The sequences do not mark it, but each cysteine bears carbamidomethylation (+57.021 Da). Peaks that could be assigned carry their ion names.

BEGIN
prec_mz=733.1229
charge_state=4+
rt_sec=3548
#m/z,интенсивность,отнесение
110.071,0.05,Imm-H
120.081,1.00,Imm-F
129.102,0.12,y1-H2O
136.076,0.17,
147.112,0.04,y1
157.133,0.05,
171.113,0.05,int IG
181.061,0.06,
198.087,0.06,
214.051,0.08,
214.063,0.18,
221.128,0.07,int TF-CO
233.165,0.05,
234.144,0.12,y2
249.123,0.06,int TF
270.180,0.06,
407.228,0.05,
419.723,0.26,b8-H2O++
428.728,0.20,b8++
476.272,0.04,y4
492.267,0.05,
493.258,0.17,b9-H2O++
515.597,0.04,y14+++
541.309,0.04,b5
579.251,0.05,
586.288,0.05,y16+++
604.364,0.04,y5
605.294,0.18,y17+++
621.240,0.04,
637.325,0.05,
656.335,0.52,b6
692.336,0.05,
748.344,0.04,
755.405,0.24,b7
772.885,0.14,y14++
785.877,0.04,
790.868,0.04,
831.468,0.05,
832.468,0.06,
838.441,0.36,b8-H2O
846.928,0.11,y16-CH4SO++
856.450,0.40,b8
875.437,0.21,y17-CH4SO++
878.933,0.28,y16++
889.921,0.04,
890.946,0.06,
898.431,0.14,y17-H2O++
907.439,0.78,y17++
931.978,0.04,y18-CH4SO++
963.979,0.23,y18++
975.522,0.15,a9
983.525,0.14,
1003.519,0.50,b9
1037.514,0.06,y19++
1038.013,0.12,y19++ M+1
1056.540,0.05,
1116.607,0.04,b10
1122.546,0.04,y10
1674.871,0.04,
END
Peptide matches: {"RLAAEDVTFIGPDTHAIQAM[Oxidation]GDKIESK": "99%"}
PTMs: oxidation on M20
Theoretical neutral mass: 2928.4651 Da
Explained intensity: 82%
Bond coverage: 13 of 26
From protein: Propionyl-CoA carboxylase alpha chain, mitochondrial (Pcca, Q91ZA3)
Residues: 151-177
Residues whose order the peaks leave open: R1-E5, P12-D13, T14-I17, Q18-D22, I24-E25

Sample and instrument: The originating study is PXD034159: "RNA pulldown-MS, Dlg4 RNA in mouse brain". The sample comes from Mus musculus. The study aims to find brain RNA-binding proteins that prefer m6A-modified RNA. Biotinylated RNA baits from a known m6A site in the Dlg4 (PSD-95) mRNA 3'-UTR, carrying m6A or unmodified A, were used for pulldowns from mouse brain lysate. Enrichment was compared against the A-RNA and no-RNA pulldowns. Experimental condition: material: brain lysate; extract: RNA pulldown eluate (biotin elution). Digest: trypsin. Mass spectrometer used: Q Exactive HF.